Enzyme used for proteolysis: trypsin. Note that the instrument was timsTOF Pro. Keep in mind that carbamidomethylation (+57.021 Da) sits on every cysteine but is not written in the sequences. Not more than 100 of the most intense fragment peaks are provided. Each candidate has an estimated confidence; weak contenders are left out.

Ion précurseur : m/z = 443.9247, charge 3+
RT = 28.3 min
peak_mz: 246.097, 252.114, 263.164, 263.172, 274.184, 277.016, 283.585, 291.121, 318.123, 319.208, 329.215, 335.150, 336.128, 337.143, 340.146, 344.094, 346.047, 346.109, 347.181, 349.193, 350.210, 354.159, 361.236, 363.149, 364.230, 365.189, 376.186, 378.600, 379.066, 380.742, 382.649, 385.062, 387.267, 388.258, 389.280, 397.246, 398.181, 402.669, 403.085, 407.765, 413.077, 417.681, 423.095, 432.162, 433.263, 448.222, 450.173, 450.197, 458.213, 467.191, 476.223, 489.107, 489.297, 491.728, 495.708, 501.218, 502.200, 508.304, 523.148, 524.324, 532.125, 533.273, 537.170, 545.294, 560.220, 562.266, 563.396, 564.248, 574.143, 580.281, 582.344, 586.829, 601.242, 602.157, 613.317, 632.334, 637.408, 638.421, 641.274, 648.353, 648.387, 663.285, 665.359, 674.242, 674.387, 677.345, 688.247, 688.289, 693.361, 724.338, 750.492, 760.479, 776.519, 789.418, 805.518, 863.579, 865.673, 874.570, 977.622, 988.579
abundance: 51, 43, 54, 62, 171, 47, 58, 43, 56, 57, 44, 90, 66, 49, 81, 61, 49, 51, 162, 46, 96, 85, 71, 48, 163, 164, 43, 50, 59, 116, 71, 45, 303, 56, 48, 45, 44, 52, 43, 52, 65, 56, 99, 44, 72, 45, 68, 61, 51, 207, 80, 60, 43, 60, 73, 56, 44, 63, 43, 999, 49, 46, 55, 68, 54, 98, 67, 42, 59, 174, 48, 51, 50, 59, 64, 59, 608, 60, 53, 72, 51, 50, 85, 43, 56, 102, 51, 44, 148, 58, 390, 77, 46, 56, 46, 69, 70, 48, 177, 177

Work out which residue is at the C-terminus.
Arginine, symbol R.

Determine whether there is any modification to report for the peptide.
None to report.

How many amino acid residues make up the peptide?
A total of 11 residues.

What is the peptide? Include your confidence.
NTHNLLIHLVR
Estimated confidence: 99%
Other possibilities: none

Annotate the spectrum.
[(274.184, "y2+"), (319.208, "y5++"), (336.128, "b3-NH3+"), (347.181, "b6++"), (364.230, "int LIH"), (365.189, "int HNL"), (387.267, "y3+"), (450.173, "b4-NH3+"), (467.191, "b4+"), (524.324, "y4+"), (562.266, "b5-H2O+"), (580.281, "b5+"), (637.408, "y5+"), (693.361, "b6+"), (750.492, "y6+"), (789.418, "b7-NH3+"), (863.579, "y7+"), (977.622, "y8+")]